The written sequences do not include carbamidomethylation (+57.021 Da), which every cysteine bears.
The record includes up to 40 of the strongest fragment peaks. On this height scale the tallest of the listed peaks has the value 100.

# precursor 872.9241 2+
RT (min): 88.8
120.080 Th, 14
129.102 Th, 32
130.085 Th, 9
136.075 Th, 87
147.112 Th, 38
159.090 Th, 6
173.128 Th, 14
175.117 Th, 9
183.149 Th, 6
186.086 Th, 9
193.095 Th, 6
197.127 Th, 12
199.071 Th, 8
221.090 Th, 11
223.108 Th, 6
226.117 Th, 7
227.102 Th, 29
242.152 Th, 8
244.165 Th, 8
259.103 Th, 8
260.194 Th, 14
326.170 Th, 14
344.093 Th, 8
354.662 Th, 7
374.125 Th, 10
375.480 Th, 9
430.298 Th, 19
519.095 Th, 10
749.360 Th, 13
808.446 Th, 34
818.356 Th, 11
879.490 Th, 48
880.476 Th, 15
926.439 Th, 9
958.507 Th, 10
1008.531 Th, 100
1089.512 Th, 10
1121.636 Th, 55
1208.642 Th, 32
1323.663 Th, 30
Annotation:
y1: 147.112
y2: 260.194
y4: 430.298
y7: 808.446
y8: 879.490
y9: 1008.531
y11: 1208.642
y12: 1323.663
b2: 221.090
y1-H2O: 129.102
y1-NH3: 130.085
a2: 193.095
int(QG): 186.086
int(GGGS): 259.103
imm(Y): 136.075
Sequence: YGGGSDSIEASYQGIIK [very strong, 99%]
Modifications: none; Molecular formula: C76H117N19O28; Backbone bonds with an ion: 9 of 16; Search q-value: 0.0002; Source protein: Uncharacterized protein (MEDL_51380, A0A8S3UDI1); Organism: Mytilus edulis; Measured neutral mass: 1743.834 Da

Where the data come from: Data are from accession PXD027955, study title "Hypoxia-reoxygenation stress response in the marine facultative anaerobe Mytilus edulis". The sample originates from Mytilus edulis. Sample conditions: material: digestive gland mitochondria; extract: phosphoprotein enrichment; treatment: normoxic control. Proteins were cut into peptides with trypsin. Mass spectrometer used: Q Exactive.